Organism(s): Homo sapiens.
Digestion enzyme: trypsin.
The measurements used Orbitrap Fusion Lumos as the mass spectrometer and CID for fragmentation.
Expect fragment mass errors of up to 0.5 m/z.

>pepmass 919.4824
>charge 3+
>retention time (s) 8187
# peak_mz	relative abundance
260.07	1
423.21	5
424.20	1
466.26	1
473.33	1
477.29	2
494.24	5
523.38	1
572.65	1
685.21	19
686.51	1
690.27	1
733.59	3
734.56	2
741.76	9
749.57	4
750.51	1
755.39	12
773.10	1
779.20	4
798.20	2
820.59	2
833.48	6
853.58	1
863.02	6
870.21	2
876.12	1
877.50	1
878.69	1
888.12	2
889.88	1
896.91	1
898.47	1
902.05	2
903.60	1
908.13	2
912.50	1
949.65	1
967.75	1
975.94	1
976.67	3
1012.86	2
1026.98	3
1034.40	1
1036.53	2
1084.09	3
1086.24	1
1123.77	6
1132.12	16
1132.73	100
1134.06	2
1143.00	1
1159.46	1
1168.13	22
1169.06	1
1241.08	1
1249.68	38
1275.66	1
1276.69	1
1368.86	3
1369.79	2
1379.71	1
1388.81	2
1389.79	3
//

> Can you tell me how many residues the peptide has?
22 residues in total.

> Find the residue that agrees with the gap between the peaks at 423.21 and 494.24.
The gap is 71.03, which matches alanine (A), residue mass 71.04.

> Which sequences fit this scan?
MQYAPNTQVEILPQGHESPIFK(+229.16) [0.99]

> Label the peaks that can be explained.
[(423.21, "b3"), (424.20, "b3 13C"), (494.24, "b4"), (685.21, "y10++ or y16+++"), (733.59, "y4"), (734.56, "y4 13C"), (741.76, "y11++"), (755.39, "y18+++"), (833.48, "y20+++"), (1026.98, "y16++"), (1132.12, "y18++"), (1168.13, "y19++"), (1368.86, "y10"), (1369.79, "y10 13C"), (1388.81, "b12")]

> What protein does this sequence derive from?
Macrophage-capping protein (CAPG, P40121), residues 320 to 341.

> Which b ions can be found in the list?
b3, b4 and b12.

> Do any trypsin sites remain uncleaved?
It has none.

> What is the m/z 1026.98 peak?
m/z 1026.98 is due to y16++, that is, the last 16 residues (TQVEILPQGHESPIFK), charge 2+.